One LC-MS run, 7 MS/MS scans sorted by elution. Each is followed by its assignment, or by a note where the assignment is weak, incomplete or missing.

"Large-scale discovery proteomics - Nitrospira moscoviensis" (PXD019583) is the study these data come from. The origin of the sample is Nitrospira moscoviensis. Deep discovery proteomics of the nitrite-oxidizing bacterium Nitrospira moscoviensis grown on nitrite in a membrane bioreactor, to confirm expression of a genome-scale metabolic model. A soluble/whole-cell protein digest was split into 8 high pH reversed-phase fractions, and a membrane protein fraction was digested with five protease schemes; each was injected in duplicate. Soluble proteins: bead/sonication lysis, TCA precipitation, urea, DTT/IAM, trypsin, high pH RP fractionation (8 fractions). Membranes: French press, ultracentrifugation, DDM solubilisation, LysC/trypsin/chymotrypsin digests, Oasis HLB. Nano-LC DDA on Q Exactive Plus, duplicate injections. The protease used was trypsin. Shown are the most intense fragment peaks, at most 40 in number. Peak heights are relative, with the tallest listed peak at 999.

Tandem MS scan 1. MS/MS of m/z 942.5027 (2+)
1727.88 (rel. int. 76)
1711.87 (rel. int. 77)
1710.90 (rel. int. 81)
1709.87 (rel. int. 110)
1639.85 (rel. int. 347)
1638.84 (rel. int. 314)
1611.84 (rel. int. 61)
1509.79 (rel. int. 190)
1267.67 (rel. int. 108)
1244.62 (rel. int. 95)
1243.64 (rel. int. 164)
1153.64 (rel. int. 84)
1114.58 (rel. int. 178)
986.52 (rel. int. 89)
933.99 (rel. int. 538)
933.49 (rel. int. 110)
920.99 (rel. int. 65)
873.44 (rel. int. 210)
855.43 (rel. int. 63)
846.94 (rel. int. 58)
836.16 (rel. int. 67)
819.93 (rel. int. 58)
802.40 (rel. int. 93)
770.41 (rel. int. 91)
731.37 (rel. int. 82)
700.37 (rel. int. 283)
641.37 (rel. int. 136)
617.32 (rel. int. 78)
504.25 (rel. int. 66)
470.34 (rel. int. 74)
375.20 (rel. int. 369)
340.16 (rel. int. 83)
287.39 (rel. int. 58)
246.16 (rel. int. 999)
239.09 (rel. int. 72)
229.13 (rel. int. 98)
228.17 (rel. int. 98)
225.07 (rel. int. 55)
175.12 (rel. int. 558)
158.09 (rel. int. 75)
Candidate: VKQEREQLAANLEEAR
Conf.: secure, 99%
Backbone bonds with an ion: 13 of 15
Protein: OmpA-like domain-containing protein (NITMOv2_2507, A0A0K2GD97)
Location: 311-326
Interpreted peaks:
| m/z | ion |
|---|---|
| 158.09 | y1-NH3 |
| 175.12 | y1 |
| 228.17 | b2 |
| 229.13 | y2-NH3 |
| 246.16 | y2 |
| 375.20 | y3 |
| 504.25 | y4 |
| 617.32 | y5 |
| 641.37 | b5 |
| 700.37 | y12^2 |
| 731.37 | y6 |
| 770.41 | b6 |
| 802.40 | y7 |
| 819.93 | b14^2 |
| 846.94 | b15-NH3^2 |
| 855.43 | b15^2 |
| 873.44 | y8 |
| 933.49 | p-H2O^2 |
| 933.99 | p-NH3^2 |
| 986.52 | y9 |
| 1114.58 | y10 |
| 1153.64 | b10 |
| 1243.64 | y11 |
| 1267.67 | b11 |
| 1509.79 | b13 |
| 1638.84 | b14 |
| 1639.85 | b14 13C |
| 1709.87 | b15 |

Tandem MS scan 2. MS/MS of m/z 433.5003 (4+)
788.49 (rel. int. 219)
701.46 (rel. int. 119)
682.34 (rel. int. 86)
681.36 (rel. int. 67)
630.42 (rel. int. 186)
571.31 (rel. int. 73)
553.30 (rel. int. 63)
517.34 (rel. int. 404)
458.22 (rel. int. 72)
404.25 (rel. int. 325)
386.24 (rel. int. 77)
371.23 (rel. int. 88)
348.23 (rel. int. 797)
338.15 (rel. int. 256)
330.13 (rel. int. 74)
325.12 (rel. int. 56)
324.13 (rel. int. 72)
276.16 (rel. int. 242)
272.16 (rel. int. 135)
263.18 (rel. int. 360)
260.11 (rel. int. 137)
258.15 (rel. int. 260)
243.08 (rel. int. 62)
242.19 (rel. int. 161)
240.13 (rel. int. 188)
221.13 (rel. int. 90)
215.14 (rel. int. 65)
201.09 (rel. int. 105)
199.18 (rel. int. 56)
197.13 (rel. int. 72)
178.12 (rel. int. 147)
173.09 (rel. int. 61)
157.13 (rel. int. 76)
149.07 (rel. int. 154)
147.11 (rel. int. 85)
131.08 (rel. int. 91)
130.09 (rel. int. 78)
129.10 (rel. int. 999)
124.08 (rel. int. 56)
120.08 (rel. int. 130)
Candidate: MQIKAEEISAIIKEK
Conf.: secure, 99%
Backbone bonds with an ion: 8 of 14
Protein: ATP synthase subunit alpha (atpA, A0A0K2G725)
Location: 1-15
Interpreted peaks:
| m/z | ion |
|---|---|
| 129.10 | y1-H2O |
| 130.09 | y1-NH3 |
| 147.11 | y1 |
| 243.08 | b2-NH3 |
| 258.15 | y2-H2O |
| 260.11 | b2 |
| 272.16 | ISA internal |
| 276.16 | y2 |
| 330.13 | AEE internal |
| 371.23 | IKE internal |
| 386.24 | y3-H2O |
| 404.25 | y3 |
| 458.22 | KAEE internal |
| 517.34 | y4 |
| 630.42 | y5 |
| 701.46 | y6 |
| 788.49 | y7 |

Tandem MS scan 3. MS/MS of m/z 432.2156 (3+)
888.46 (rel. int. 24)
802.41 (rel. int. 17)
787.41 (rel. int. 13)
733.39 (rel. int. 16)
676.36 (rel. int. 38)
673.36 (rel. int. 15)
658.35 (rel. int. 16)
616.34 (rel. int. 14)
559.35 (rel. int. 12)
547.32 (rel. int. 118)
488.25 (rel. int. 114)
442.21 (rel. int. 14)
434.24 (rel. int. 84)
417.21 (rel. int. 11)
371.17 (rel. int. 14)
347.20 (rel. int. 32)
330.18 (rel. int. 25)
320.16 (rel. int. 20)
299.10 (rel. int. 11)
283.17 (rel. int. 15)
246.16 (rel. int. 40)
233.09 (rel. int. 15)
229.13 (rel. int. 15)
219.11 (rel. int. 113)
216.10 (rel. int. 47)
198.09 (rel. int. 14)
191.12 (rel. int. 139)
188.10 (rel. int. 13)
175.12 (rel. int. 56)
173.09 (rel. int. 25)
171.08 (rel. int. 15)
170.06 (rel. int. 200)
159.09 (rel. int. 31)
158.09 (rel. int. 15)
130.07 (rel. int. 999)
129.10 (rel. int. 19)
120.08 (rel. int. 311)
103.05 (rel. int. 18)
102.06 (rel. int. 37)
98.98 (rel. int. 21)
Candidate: unidentified

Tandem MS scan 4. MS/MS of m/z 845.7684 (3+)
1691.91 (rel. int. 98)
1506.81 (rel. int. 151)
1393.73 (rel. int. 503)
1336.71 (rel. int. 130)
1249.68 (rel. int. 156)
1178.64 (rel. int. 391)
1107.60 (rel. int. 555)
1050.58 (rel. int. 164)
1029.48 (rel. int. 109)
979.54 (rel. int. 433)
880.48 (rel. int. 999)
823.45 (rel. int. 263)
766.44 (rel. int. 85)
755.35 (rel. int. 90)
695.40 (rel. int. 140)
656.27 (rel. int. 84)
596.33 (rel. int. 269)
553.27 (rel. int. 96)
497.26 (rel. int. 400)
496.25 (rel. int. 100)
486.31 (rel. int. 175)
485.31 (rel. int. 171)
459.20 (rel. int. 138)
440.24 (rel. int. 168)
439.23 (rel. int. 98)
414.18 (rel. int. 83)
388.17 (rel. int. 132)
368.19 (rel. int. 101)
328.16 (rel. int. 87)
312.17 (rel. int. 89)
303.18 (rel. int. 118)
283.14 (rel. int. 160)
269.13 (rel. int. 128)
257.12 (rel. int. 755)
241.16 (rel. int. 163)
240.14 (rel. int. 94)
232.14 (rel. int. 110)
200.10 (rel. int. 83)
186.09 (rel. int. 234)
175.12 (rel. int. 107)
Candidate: AGQMAGGTVAGGAIGSAAGAVGGAVVGHAGR
Conf.: secure, 99%
Backbone bonds with an ion: 22 of 30
Protein: Glycine-zipper-containing OmpA-like membrane domain-containing protein (NITMOv2_2440, A0A0K2GD29)
Location: 77-107
Interpreted peaks:
| m/z | ion |
|---|---|
| 175.12 | y1 |
| 186.09 | GQ internal |
| 200.10 | AAG internal |
| 232.14 | y2 |
| 257.12 | b3 |
| 303.18 | y3 |
| 388.17 | b4 |
| 440.24 | y4 |
| 459.20 | b5 |
| 497.26 | y5 |
| 596.33 | y6 |
| 695.40 | y7 |
| 755.35 | b9-H2O |
| 766.44 | y8 |
| 823.45 | y9 |
| 880.48 | y10 |
| 979.54 | y11 |
| 1029.48 | b13 |
| 1050.58 | y12 |
| 1107.60 | y13 |
| 1178.64 | y14 |
| 1249.68 | y15 |
| 1336.71 | y16 |
| 1393.73 | y17 |
| 1506.81 | y18 |
| 1691.91 | y21 |

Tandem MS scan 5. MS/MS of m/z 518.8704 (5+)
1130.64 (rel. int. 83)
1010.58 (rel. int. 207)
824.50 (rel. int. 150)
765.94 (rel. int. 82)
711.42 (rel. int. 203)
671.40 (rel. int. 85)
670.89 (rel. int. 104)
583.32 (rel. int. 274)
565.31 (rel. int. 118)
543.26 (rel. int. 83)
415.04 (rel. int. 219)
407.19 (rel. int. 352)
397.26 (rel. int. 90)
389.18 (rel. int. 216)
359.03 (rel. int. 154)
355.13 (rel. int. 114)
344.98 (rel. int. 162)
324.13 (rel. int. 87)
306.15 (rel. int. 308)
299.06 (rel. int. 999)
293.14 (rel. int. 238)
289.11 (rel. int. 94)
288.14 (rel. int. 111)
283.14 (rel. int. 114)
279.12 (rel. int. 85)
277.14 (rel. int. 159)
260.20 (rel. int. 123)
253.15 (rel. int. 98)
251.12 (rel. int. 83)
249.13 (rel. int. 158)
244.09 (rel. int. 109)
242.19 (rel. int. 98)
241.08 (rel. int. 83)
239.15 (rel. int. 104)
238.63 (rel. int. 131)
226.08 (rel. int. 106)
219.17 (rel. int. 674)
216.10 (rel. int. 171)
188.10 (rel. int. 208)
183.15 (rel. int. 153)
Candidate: TGFTPGQENEFMIKWLKGEHIK
Conf.: probable, 90%
Backbone bonds with an ion: 8 of 21
Interpreted peaks:
| m/z | ion |
|---|---|
| 242.19 | y2-H2O |
| 260.20 | y2 |
| 283.14 | PGQ internal |
| 288.14 | b3-H2O |
| 306.15 | b3 |
| 324.13 | GEH internal |
| 389.18 | b4-H2O |
| 397.26 | y3 |
| 407.19 | b4 |
| 543.26 | b6-H2O |
| 565.31 | y5-H2O |
| 583.32 | y5 |
| 711.42 | y6 |
| 824.50 | y7 |
| 1010.58 | y8 |

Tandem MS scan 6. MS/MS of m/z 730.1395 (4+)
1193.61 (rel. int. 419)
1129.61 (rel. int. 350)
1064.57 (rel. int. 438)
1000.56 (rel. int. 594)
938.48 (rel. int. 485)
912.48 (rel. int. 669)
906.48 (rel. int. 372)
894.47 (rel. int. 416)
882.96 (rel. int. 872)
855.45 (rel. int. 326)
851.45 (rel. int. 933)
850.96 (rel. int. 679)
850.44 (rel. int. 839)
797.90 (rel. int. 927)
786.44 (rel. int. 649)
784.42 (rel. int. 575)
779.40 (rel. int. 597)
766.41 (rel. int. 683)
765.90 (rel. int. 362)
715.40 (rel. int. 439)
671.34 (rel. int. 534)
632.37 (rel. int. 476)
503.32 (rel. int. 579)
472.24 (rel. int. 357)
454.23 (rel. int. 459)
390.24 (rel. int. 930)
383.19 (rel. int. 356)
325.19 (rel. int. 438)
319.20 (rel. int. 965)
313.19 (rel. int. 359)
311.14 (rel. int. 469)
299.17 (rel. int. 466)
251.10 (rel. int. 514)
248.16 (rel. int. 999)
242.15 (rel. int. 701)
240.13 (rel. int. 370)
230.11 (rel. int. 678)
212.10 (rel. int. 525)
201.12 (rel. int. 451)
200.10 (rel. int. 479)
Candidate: AASLEAQLAGLQGISGEKETLAM[Oxidation]ELAATK
Conf.: secure, 99%
Backbone bonds with an ion: 16 of 28
Protein: Putative Outer membrane protein, OmpA/MotB family (NITMOv2_0198, A0A0K2G6R5)
Location: 210-238
Interpreted peaks:
| m/z | ion |
|---|---|
| 200.10 | AQ internal |
| 201.12 | SL internal |
| 212.10 | b3-H2O |
| 230.11 | b3 |
| 242.15 | QL internal |
| 248.16 | y2 |
| 299.17 | GLQ internal |
| 313.19 | AQL internal |
| 319.20 | y3 |
| 325.19 | b4-H2O |
| 390.24 | y4 |
| 454.23 | b5-H2O |
| 472.24 | b5 |
| 503.32 | y5 |
| 671.34 | b7 |
| 715.40 | y7-CH4SO |
| 765.90 | y15-CH4SO^2 |
| 766.41 | b8-H2O |
| 779.40 | y7 |
| 784.42 | b8 |
| 786.44 | y8-CH4SO |
| 797.90 | y15^2 |
| 850.44 | y8 |
| 850.96 | y17-CH4SO^2 |
| 855.45 | b9 |
| 882.96 | y17^2 |
| 894.47 | b10-H2O |
| 912.48 | b10 |
| 938.48 | y18-NH3^2 |
| 1064.57 | y10 |
| 1129.61 | y11-CH4SO |
| 1193.61 | y11 |

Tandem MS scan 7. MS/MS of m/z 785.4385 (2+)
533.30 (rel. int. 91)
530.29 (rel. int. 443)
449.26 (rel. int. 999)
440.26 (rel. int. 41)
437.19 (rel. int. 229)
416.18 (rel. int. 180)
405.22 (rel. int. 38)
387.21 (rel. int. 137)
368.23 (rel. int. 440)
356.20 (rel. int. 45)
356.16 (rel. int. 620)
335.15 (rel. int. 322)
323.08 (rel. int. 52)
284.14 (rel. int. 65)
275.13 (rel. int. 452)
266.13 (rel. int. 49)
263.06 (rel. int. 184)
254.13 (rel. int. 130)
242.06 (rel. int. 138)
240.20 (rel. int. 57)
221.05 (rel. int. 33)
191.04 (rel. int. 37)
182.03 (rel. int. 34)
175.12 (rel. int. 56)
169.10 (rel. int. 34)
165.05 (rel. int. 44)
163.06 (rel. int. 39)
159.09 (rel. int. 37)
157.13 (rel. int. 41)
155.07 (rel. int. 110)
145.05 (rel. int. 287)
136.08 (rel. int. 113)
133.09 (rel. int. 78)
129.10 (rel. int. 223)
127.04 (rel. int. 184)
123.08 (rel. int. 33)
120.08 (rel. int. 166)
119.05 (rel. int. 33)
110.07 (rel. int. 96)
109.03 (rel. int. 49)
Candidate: unknown